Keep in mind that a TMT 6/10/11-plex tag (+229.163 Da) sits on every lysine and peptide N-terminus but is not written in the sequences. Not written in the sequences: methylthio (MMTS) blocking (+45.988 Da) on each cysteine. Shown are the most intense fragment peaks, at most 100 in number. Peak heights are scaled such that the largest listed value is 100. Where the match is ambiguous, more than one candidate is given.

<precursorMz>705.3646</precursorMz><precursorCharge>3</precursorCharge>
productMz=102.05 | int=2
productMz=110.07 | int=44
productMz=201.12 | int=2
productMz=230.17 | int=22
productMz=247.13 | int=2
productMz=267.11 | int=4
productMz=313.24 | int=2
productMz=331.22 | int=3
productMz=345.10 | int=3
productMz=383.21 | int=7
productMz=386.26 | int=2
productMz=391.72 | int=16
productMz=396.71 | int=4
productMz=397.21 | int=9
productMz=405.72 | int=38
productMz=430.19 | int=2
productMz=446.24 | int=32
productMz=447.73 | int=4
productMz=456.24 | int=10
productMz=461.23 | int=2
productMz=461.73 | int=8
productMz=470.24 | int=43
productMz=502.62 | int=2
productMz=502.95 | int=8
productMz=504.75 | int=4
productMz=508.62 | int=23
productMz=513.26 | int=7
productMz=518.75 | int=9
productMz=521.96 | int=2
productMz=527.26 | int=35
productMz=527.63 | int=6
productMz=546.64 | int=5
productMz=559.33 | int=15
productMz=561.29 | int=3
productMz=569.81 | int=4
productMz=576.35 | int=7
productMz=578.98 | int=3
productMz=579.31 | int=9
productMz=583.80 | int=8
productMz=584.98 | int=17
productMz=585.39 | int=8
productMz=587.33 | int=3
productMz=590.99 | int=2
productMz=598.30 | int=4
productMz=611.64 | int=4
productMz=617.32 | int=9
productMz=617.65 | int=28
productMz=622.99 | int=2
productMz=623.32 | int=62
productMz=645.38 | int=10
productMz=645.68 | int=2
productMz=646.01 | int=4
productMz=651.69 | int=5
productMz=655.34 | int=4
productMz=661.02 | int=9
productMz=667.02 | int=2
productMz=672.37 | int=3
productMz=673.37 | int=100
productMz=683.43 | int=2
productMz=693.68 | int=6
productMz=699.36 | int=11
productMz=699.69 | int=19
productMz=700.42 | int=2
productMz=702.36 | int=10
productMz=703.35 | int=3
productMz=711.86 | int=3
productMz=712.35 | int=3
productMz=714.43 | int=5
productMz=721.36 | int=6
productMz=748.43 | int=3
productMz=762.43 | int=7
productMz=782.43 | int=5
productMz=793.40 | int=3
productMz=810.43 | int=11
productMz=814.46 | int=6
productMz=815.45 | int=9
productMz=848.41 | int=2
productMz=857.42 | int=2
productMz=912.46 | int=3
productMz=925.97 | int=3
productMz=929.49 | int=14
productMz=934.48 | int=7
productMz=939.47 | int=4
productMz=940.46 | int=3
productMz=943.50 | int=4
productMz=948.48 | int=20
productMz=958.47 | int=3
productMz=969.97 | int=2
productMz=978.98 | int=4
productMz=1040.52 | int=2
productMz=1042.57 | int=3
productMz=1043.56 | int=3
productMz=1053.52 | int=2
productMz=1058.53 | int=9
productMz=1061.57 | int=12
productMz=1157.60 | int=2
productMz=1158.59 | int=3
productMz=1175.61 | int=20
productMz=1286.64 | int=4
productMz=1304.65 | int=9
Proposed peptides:
1. TDLNHENLKGGDDLD (confidence 99%)
PTMs: only the fixed ones; Molecular formula: C83[13C]8H146N22[15N]2O33; Calculated monoisotopic mass: 2113.0693 Da; Error: +1.3 ppm; Bonds covered: 10 of 14; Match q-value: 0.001; Source protein: Creatine kinase M-type (Ckm, P07310); Position in protein: 108-122; Protein's organism: Mus musculus; Measured neutral mass: 2113.072 Da; Cleavage: one end was not made by the enzyme
Ions assigned: 102.05 (immonium E), 110.07 (immonium H), 230.17 (cleaved tag), 247.13 (y2), 267.11 (int. HE), 331.22 (b1), 345.10 (int. GGDD), 396.71 (b5-H2O 2+), 397.21 (b5-NH3 2+), 405.72 (b5 2+), 446.24 (b2), 461.23 (b6-H2O 2+), 461.73 (b6-NH3 2+), 470.24 (b6 2+), 518.75 (b7-NH3 2+), 527.26 (b7 2+), 559.33 (b3), 579.31 (y9-H2O 2+), 583.80 (b8 2+), 585.39 (int. NLK), 587.33 (int. KGGD), 645.38 (a4), 673.37 (b4), 699.36 (precursor-H2O 3+), 699.69 (precursor-NH3 3+), 712.35 (y11-H2O 2+), 714.43 (int. ENLK), 721.36 (y11 2+), 762.43 (b9 2+), 782.43 (b10-NH3 2+), 793.40 (b5-NH3), 810.43 (b5), 925.97 (b13-NH3 2+), 934.48 (b13 2+), 939.47 (b6), 948.48 (y7), 1043.56 (y8-H2O), 1053.52 (b7), 1061.57 (y8), 1157.60 (y9-H2O), 1158.59 (y9-NH3), 1175.61 (y9), 1286.64 (y10-H2O), 1304.65 (y10)

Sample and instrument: This sample is of Mus musculus origin. Protease used: trypsin. Measurements were performed with Orbitrap Fusion Lumos as the instrument.